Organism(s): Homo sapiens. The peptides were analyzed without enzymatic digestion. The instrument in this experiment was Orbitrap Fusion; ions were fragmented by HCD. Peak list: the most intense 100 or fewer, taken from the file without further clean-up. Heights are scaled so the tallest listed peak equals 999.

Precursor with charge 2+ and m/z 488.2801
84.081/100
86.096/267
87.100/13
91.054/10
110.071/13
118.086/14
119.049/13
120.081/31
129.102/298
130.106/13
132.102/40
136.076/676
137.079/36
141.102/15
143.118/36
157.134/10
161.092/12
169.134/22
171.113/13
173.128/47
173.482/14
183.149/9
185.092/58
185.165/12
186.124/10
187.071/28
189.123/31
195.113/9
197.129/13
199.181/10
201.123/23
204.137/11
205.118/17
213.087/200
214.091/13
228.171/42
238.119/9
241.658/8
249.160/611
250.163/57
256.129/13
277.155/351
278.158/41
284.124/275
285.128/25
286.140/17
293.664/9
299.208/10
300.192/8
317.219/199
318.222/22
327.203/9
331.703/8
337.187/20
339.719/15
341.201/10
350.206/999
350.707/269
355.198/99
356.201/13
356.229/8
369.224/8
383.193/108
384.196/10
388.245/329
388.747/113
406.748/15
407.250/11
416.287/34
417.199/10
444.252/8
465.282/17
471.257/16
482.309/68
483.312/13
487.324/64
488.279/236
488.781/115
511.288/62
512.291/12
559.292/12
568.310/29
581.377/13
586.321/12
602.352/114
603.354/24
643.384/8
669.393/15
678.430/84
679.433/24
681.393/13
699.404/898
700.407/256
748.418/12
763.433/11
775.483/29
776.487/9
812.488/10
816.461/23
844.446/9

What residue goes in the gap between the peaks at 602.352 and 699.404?
The two peaks differ by 97.052; this matches proline (P), residue mass 97.053.

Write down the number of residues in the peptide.
It has 9 residues.

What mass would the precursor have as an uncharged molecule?
From (m/z − 1.00728) × 2 we get 974.546 Da.

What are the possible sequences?
  YLPDAVKGL - 99%

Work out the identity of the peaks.
Imm-K-NH3	84.081
Imm-L/I	86.096
Imm-L/I M+1	87.100
y(1)	132.102
Imm-Y	136.076
Imm-Y M+1	137.079
y(2)-H2O	171.113
int(PD-CO)	185.092
int(KG)	186.124
int(DA)	187.071
y(2)	189.123
int(PD)	213.087
int(PD) M+1	214.091
int(VK)	228.171
a(2)	249.160
a(2) M+1	250.163
b(2)	277.155
b(2) M+1	278.158
int(PDA)	284.124
int(PDA) M+1	285.128
int(DAV)	286.140
y(3)-H2O	299.208
y(3)-NH3	300.192
y(3)	317.219
y(3) M+1	318.222
y(7)-H2O^2	341.201
y(7)^2	350.206
y(7)^2 M+1	350.707
int(AVKG)	356.229
int(PDAV)	383.193
int(PDAV) M+1	384.196
y(8)^2	406.748
y(8)^2 M+1	407.250
y(4)	416.287
precursor^2	488.279
precursor^2 M+1	488.781
int(PDAVK)	511.288
int(PDAVK) M+1	512.291
int(PDAVKG)	568.310
y(6)	602.352
y(6) M+1	603.354
y(7)-H2O	681.393
y(7)	699.404
y(7) M+1	700.407
y(8)	812.488

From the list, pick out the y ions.
y1, y2, y3, y4, y6, y7 and y8.

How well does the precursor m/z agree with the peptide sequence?
Computed m/z 488.2791, giving +2.0 ppm error.